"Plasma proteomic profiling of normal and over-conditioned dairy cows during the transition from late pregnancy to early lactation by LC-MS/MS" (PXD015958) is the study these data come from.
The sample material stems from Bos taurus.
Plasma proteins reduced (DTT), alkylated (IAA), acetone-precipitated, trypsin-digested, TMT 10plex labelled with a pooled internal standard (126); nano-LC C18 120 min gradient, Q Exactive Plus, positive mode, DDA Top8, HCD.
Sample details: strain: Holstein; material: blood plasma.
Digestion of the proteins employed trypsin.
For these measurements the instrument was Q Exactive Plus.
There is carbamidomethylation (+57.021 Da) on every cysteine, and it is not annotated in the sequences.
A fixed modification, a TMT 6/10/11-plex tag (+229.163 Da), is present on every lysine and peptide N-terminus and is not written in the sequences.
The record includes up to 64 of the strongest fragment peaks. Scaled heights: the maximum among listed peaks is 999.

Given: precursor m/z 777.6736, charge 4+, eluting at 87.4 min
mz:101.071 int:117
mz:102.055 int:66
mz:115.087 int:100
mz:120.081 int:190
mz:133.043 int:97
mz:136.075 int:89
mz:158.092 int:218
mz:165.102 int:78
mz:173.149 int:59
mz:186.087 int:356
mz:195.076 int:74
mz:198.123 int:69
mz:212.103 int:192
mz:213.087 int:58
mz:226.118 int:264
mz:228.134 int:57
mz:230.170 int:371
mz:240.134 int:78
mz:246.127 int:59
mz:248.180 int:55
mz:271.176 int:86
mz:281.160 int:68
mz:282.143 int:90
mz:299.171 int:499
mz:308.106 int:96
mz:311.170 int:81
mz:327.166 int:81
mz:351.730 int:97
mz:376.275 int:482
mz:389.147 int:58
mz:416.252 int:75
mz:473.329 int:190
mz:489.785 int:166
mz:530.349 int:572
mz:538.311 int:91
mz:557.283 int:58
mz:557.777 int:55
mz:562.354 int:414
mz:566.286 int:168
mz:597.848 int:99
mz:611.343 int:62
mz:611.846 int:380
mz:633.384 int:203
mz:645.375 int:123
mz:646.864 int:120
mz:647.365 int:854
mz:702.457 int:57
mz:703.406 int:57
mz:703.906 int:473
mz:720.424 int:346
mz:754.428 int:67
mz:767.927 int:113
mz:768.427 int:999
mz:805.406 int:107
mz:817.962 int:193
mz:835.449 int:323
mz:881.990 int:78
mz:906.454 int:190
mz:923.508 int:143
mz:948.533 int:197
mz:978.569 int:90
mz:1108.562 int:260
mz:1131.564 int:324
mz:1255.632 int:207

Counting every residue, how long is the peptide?
The peptide has 21 residues.

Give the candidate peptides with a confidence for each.
KDEFPFALEVQTLPQTCDGPK 0.99

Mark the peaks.
imm Q	101.071
imm E	102.055
imm F	120.081
imm C(cam)	133.043
int(PQ-CO)	198.123
int(PQ)	226.118
int(VQ)	228.134
intact tag	230.170
int(PQT)	327.166
b2++	351.730
y1	376.275
b3++	416.252
y2	473.329
b4++	489.785
y3	530.349
b5++	538.311
y8-H2O++	557.283
y8-NH3++	557.777
y8++	566.286
b6++	611.846
y4	645.375
b7++	647.365
b2	702.457
b8++	703.906
b9++	768.427
y5	805.406
b10++	817.962
b11++	881.990
y6	906.454
b12-H2O++	923.508
b4	978.569
y8	1131.564

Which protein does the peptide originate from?
Alpha-2-macroglobulin (A2M, Q7SIH1), residues 1373 to 1393.

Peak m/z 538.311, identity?
m/z 538.311 is labelled b5++, which refers to the first 5 residues (KDEFP), charge 2+.